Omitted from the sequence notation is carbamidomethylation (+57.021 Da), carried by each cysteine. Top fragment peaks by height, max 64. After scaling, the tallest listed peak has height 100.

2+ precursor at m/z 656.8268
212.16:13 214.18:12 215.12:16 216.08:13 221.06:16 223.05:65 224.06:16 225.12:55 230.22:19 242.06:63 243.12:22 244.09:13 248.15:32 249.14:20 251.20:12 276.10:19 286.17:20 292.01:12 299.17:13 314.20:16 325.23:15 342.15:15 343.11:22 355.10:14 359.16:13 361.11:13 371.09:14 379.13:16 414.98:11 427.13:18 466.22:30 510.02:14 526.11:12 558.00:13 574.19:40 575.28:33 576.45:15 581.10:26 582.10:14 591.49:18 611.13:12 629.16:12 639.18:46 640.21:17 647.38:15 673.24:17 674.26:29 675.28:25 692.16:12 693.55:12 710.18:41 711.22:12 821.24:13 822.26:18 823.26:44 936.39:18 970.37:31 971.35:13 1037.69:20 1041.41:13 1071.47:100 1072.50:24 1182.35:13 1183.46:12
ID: IQTFLEDSMTK - very high
Mods: none | Formula: C57H93N13O20S | Precursor error: +0.8 ppm | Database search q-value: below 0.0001 | Measured neutral mass: 1311.639 Da | Order not shown by the fragments: I1-Q2, T10-K11
Fragment annotation: 248.15 [y2], 379.13 [y3], 466.22 [y4], 581.10 [y5], 710.18 [y6], 823.26 [y7], 970.37 [y8], 1071.47 [y9], 242.06 [b2], 343.11 [b3], 361.11 [y3-18], 225.12 [b2-17], 711.22 [y6 iso1], 971.35 [y8 iso1], 1072.50 [y9 iso1]

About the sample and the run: Sample species: Bacillus subtilis subsp. subtilis NCIB 3610 = ATCC 6051 = DSM 10. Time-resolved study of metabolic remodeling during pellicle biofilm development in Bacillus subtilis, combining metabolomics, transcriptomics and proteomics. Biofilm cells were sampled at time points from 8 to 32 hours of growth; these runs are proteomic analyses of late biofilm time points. Experimental condition: strain: NCIB 3610; material: pellicle biofilm cells; time: 32 h. Peptides were produced with trypsin as the protease. The spectra were recorded with HCD fragmentation. MS2 resolution: low (0.5 m/z tolerance).